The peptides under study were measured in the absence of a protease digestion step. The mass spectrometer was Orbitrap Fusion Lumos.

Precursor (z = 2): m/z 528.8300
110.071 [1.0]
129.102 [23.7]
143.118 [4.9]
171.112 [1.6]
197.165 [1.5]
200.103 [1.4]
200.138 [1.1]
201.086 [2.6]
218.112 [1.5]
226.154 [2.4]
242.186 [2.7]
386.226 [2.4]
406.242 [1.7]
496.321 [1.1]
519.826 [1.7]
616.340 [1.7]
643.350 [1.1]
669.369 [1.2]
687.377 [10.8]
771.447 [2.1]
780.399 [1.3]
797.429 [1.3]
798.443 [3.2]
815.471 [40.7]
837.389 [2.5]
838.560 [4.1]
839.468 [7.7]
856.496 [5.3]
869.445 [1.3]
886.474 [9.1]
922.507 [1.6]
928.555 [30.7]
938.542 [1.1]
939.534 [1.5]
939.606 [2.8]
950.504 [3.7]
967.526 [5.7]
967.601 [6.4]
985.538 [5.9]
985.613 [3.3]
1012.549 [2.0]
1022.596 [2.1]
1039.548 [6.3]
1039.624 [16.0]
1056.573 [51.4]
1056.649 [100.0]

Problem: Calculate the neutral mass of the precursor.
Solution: By the relation M = (m/z − 1.00728) × 2, M is 1055.645 Da.

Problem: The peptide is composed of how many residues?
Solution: The peptide is 9 residues long.

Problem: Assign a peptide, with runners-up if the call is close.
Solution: KLKARIQEA
Estimated confidence: 0.99

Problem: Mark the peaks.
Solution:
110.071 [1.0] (unknown)
129.102 [23.7] (unknown)
143.118 [4.9] (unknown)
171.112 [1.6] (unknown)
197.165 [1.5] (unknown)
200.103 [1.4] (unknown)
200.138 [1.1] (unknown)
201.086 [2.6] (y2-H2O)
218.112 [1.5] (unknown)
226.154 [2.4] (unknown)
242.186 [2.7] (b2)
386.226 [2.4] (unknown)
406.242 [1.7] (unknown)
496.321 [1.1] (unknown)
519.826 [1.7] (parent-H2O²⁺)
616.340 [1.7] (y5)
643.350 [1.1] (unknown)
669.369 [1.2] (y6-H2O)
687.377 [10.8] (y6)
771.447 [2.1] (unknown)
780.399 [1.3] (unknown)
797.429 [1.3] (unknown)
798.443 [3.2] (y7-NH3)
815.471 [40.7] (y7)
837.389 [2.5] (unknown)
838.560 [4.1] (b7)
839.468 [7.7] (unknown)
856.496 [5.3] (unknown)
869.445 [1.3] (unknown)
886.474 [9.1] (unknown)
922.507 [1.6] (unknown)
928.555 [30.7] (y8)
938.542 [1.1] (unknown)
939.534 [1.5] (unknown)
939.606 [2.8] (a8)
950.504 [3.7] (unknown)
967.526 [5.7] (unknown)
967.601 [6.4] (b8)
985.538 [5.9] (unknown)
985.613 [3.3] (unknown)
1012.549 [2.0] (unknown)
1022.596 [2.1] (unknown)
1039.548 [6.3] (unknown)
1039.624 [16.0] (unknown)
1056.573 [51.4] (unknown)
1056.649 [100.0] (parent)

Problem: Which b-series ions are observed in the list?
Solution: b2, b7 and b8.

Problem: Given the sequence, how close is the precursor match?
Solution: The computed m/z is 528.8298; the error is therefore +0.3 ppm.